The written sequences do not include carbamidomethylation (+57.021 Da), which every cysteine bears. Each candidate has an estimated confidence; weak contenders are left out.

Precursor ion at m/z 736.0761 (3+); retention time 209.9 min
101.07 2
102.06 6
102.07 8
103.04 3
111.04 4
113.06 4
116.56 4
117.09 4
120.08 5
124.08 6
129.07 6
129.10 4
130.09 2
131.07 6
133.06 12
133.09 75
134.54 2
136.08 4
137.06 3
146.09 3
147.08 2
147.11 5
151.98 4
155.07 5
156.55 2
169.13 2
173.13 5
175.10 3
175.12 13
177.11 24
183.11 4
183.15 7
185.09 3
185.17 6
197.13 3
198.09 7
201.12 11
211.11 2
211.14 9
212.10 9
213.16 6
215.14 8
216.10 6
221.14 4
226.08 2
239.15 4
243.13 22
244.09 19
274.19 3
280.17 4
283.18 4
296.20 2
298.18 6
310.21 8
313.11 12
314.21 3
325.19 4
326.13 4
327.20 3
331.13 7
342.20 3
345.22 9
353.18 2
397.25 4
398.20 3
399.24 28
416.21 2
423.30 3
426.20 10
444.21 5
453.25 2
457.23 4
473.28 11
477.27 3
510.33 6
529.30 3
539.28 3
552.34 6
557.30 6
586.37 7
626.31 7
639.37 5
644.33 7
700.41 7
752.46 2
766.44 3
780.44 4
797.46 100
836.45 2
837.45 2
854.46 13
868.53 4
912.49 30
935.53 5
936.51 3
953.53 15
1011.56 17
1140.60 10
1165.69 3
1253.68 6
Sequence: N[Deamidated]QSLLSPLVLEVDPNIQAVR
P(correct): 85%
Other possibilities: NQ[Deamidated]SLLSPLVLEVDPNIQAVR - 10%
Modifications: deamidation on N1
Formula: C97H164N26O32
Bonds covered: 17 of 19
Protein: Keratin, type II cytoskeletal 8 (KRT8, P05787)
Position in protein: 69-88
Taxon: Homo sapiens
Observed mass: 2205.206 Da
Order taken from the database: N1-Q2, P7-L8
Annotated peaks under the best match:
101.07 → imm Q
102.06 → imm E
173.13 → internal-SL-CO
175.12 → y1
183.11 → internal-SL-H2O
183.15 → internal-PL-CO
185.09 → internal-SP
185.17 → internal-LV-CO
201.12 → internal-SL
211.14 → internal-PL
212.10 → internal-PN
213.16 → internal-LV
215.14 → internal-LE-CO
216.10 → a2
226.08 → b2-H2O
243.13 → internal-LE
244.09 → b2
274.19 → y2
280.17 → internal-LSP-H2O
296.20 → internal-SLL-H2O
298.18 → internal-LSP
310.21 → internal-PLV
313.11 → b3-H2O
314.21 → internal-SLL
325.19 → internal-PNI
331.13 → b3
342.20 → internal-VLE
345.22 → y3
397.25 → internal-SPLV
399.24 → y7++
416.21 → a4
423.30 → internal-PLVL
426.20 → b4-H2O
444.21 → b4
453.25 → internal-PNIQ
457.23 → internal-LEVD
473.28 → y4
529.30 → a5
539.28 → b5-H2O
552.34 → internal-PLVLE
557.30 → b5
586.37 → y5
626.31 → b6-H2O
644.33 → b6
700.41 → y6
780.44 → y7-NH3
797.46 → y7
836.45 → b8-H2O
854.46 → b8
912.49 → y8
935.53 → b9-H2O
953.53 → b9
1011.56 → y9
1140.60 → y10
1253.68 → y11

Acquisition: Organism(s): Homo sapiens. Conditions of this sample: method: Q Exactive, LC-MS/MS. Fragment ions were generated by HCD.